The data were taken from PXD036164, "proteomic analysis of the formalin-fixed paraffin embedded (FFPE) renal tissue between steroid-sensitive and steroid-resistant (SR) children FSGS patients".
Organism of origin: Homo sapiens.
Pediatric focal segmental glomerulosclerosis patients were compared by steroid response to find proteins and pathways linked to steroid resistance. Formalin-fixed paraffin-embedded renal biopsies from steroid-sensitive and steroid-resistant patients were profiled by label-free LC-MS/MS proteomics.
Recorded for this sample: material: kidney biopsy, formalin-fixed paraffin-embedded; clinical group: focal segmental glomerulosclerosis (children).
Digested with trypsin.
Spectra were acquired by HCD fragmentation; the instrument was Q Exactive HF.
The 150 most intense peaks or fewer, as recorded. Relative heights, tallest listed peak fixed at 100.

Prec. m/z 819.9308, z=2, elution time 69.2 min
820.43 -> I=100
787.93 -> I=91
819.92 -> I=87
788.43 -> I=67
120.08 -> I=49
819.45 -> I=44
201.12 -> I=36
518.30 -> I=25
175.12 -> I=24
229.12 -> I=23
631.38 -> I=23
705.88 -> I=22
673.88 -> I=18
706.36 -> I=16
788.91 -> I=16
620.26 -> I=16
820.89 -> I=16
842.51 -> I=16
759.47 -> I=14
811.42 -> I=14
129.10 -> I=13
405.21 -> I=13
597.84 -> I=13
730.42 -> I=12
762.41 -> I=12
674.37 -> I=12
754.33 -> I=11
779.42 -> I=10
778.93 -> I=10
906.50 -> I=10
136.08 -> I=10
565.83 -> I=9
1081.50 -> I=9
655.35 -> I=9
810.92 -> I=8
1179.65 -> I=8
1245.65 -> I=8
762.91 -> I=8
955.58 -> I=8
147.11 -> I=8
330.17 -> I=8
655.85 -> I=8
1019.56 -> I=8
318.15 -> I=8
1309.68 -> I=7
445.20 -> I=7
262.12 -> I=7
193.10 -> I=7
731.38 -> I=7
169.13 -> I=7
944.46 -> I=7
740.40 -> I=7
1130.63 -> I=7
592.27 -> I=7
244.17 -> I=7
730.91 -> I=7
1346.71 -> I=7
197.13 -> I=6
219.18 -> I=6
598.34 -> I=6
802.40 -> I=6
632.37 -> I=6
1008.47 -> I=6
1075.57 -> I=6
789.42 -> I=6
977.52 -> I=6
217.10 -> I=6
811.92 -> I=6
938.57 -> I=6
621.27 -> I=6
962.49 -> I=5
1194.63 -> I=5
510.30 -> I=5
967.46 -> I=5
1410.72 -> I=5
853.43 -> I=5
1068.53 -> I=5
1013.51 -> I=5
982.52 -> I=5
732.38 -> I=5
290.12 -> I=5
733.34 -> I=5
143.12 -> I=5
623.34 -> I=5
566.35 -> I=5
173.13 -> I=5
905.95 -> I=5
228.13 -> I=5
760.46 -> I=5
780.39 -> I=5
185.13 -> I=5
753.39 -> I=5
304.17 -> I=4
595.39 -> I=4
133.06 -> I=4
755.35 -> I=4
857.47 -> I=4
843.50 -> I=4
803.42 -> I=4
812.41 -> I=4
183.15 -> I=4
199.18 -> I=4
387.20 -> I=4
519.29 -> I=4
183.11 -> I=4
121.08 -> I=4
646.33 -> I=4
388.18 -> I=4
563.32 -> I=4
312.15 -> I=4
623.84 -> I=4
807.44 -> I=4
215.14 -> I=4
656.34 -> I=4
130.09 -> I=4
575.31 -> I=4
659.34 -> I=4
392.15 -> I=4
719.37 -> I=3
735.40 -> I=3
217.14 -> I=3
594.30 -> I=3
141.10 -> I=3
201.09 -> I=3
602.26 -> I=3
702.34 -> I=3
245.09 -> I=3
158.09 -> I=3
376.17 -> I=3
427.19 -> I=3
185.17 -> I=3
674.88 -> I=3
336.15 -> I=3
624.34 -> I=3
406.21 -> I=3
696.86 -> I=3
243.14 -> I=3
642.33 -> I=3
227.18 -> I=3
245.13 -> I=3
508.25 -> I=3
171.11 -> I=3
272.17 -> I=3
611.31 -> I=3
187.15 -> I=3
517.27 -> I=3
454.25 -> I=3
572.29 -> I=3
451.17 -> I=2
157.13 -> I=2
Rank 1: unidentified
Measured neutral mass: 1637.847 Da